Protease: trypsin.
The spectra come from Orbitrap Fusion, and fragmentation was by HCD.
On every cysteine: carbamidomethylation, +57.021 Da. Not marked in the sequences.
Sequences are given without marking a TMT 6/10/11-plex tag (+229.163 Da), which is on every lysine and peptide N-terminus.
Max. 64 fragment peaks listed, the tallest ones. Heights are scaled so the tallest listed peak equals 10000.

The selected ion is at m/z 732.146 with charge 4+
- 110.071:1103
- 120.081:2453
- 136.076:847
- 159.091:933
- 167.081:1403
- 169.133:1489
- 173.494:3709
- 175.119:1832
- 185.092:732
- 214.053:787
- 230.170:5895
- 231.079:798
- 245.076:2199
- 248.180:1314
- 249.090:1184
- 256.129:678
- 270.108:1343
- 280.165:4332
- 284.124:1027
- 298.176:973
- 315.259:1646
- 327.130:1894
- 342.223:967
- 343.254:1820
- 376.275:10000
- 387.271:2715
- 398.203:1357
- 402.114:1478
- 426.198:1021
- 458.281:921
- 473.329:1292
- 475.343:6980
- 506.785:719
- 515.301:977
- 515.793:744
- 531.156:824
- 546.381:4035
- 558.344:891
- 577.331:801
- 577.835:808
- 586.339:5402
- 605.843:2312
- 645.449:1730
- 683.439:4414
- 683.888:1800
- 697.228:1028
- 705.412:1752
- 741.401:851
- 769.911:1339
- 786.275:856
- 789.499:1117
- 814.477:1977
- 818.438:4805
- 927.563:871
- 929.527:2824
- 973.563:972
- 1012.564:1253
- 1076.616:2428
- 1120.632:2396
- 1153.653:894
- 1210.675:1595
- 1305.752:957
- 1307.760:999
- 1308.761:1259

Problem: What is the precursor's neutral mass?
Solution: Using (m/z − 1.00728) × 4, the mass is 2924.555 Da.

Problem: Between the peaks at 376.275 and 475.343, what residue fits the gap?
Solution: That is a gap of 99.068, so it matches valine (V) (residue mass 99.068).

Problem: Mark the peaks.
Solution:
376.275: y1 +K
475.343: y2 +V
546.381: y3 +A
683.439: y4 +H
342.223: y4^2
814.477: y5 +M
927.563: y6 +L
1153.653: y8 +PE
577.331: y8^2
1210.675: y9 +G
605.843: y9^2
683.888: y11^2 +GV
741.401: y12^2 +D
769.911: y13^2 +G
818.438: y14^2 +P
458.281: b2 +VE
515.301: b3 +G
586.339: b4 +A
929.527: b7 +FPV
1012.564: b8-18
558.344: a4
231.079: internal TM[Oxidation]-18
249.090: internal TM[Oxidation]
270.108: internal PGD
280.165: internal PVT-18
284.124: internal GPE
298.176: internal PVT
327.130: internal PGDG
426.198: internal PGDGV
110.071: imm(H)
120.081: imm(F)
230.170: whole tag
577.835: y8^2 isotope

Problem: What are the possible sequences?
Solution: VEGAFPVTM[Oxidation]LPGDGVGPELMHAVK (99%)
Another precursor seems to contribute: IFGVTTLDIVR, charge 2, m/z 731.94; its peaks: y1 175.119, y3 387.271, y9 973.563, b8 1076.616, y10 1120.632